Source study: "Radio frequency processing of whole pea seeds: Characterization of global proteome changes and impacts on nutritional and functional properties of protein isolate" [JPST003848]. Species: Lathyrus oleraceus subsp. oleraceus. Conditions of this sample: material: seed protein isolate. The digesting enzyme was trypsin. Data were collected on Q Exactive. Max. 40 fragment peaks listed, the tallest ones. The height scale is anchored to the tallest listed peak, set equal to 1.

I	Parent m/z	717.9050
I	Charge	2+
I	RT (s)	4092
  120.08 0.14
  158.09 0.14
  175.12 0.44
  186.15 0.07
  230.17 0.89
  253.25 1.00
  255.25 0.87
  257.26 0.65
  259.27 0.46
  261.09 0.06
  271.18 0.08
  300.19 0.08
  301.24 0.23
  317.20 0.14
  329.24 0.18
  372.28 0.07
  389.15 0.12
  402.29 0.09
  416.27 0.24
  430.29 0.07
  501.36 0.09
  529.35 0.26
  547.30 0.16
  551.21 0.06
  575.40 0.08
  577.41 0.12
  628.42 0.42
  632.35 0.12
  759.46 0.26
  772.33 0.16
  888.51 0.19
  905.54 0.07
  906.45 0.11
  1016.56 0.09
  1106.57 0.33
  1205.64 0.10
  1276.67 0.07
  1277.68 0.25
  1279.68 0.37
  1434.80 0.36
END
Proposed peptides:
  [TMT6plex]-VSIVMEQMLR (0.99)
Mods: a TMT 6/10/11-plex tag on the N-terminus | Molecular formula: C59[13C]4H112N15[15N]O17S2 | Theoretical neutral mass: 1433.7937 Da | Precursor mass error: +1.2 ppm | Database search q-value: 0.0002 | Source protein: Aldehyde dehydrogenase domain-containing protein (KIW84_041706, A0A9D5ASE6) | Location: 234-243 | Precursor neutral mass: 1433.795 Da | Stretches of unproven order: M8-L9
Assignments: 158.09 (y1-NH3) | 175.12 (y1) | 230.17 (whole tag) | 271.18 (y2-NH3) | 300.19 (internal SIV) | 301.24 (a1) | 329.24 (b1) | 389.15 (internal MEQ) | 416.27 (b2) | 501.36 (a3) | 529.35 (b3) | 547.30 (y4) | 628.42 (b4) | 759.46 (b5) | 888.51 (b6) | 906.45 (y7) | 1016.56 (b7) | 1106.57 (y9) | 1434.80 (p)